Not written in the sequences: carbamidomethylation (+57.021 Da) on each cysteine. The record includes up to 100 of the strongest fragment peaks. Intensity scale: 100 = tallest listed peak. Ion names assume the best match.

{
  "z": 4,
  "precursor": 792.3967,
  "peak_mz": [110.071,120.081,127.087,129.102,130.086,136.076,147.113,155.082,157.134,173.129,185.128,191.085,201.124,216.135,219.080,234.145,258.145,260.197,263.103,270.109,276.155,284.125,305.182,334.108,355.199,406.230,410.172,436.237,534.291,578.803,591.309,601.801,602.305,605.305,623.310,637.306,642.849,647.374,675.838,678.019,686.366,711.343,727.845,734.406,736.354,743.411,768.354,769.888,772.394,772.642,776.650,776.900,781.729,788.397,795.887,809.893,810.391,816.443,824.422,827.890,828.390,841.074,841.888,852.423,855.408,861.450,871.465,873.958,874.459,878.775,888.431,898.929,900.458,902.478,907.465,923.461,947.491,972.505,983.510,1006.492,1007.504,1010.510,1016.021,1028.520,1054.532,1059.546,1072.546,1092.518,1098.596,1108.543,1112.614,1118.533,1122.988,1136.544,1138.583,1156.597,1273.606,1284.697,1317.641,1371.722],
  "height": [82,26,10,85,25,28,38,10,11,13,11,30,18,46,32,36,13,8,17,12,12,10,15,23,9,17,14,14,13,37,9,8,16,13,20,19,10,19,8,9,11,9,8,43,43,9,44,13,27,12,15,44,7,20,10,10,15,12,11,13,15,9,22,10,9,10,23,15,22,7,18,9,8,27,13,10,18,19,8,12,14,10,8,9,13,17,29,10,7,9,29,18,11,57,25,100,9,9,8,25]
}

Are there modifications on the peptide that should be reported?
Yes, it carries oxidation on M1.

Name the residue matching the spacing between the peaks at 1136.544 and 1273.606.
Gap 137.062: histidine (H), residue mass 137.059.

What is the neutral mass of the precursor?
It is 3165.558 Da, since (m/z − 1.00728) × 4 gives that value.

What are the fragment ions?
147.113 [y1]; 234.145 [y2]; 305.182 [y3]; 406.230 [y4]; 534.291 [y5]; 647.374 [y6]; 734.406 [y7]; 871.465 [y8]; 436.237 [y8 2+]; 972.505 [y9]; 1059.546 [y10]; 1156.597 [y11]; 578.803 [y11 2+]; 1284.697 [y12]; 642.849 [y12 2+]; 1371.722 [y13]; 686.366 [y13 2+]; 816.443 [y15 2+]; 873.958 [y16 2+]; 947.491 [y17 2+]; 1016.021 [y18 2+]; 907.465 [y24 3+]; 983.510 [y26 3+]; 219.080 [b2]; 334.108 [b3]; 888.431 [b8]; 1136.544 [b10]; 1273.606 [b11]; 637.306 [b11 2+]; 768.354 [b13 2+]; 841.888 [b14 2+]; 129.102 [y1-H2O]; 130.086 [y1-NH3]; 216.135 [y2-H2O]; 1138.583 [y11-H2O]; 155.082 [b2-CH4SO]; 270.109 [b3-CH4SO]; 824.422 [b8-CH4SO]; 1072.546 [b10-CH4SO]; 1118.533 [b10-H2O]; 191.085 [a2]; 1108.543 [a10]; 173.129 [int(IS-CO)]; 201.124 [int(IS)]; 263.103 [int(DF)]; 410.172 [int(FDF)]; 623.310 [int(PSTHSI)]; 110.071 [immonium H]; 120.081 [immonium F]; 874.459 [y16 2+ isotope]

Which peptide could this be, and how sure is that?
M[Oxidation]ADIGIRDFTHFDFISKPSTHSIQTASK
Match probability: 99%

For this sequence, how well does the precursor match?
With a calculated m/z of 792.3961, the error comes to +0.7 ppm.

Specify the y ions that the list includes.
y1, y2, y3, y4, y5, y6, y7, y8, y9, y10, y11, y12, y13, y15, y16, y17, y18, y24 and y26.

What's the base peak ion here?
The ion at m/z 1156.597 is y11, corresponding to the last 11 residues (PSTHSIQTASK), charge 1+.

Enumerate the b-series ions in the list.
b2, b3, b8, b10, b11, b13 and b14.